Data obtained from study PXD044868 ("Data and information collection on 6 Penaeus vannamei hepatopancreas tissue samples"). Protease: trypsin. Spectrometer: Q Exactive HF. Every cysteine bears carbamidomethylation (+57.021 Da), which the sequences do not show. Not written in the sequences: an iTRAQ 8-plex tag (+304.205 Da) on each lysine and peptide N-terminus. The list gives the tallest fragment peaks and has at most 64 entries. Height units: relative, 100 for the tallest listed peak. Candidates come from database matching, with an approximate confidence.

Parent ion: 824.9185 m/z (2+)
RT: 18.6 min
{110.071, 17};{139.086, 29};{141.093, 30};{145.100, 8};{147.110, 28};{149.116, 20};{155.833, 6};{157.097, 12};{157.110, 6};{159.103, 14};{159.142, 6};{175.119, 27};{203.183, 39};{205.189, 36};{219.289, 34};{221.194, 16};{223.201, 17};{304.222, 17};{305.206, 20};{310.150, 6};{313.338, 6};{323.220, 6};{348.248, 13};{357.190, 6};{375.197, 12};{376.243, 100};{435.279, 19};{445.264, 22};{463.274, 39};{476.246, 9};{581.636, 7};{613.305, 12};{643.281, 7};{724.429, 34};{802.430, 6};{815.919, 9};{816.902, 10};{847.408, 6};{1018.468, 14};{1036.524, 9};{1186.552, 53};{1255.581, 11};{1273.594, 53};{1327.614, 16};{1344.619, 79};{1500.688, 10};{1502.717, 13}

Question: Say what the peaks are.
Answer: 376.24 -> b1, 1273.59 -> y12, 1186.55 -> y11, 463.27 -> b2, 175.12 -> y1, 445.26 -> b2-18, 435.28 -> a2, 110.07 -> Imm-H, 1018.47 -> y9, 348.25 -> a1, 613.31 -> y5, 375.20 -> y3, 1255.58 -> y12-18, 815.92 -> precursor-18(2+), 476.25 -> y4, 1036.52 -> b8, 310.15 -> int AHT, 802.43 -> b6, 847.41 -> y7, 157.11 -> y1-18, 357.19 -> y3-18

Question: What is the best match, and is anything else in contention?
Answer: ASPAGNYAHTAER
Confidence: near certain

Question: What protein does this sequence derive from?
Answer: Alkaline phosphatase (A0A0M4FBH5), residues 209 to 221.

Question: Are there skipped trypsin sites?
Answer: None were missed.

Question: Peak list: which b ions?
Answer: b1, b2, b6 and b8.

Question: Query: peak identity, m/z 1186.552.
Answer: mz=1186.552; ion=y11; description=the last 11 residues (PAGNYAHTAER), charge 1+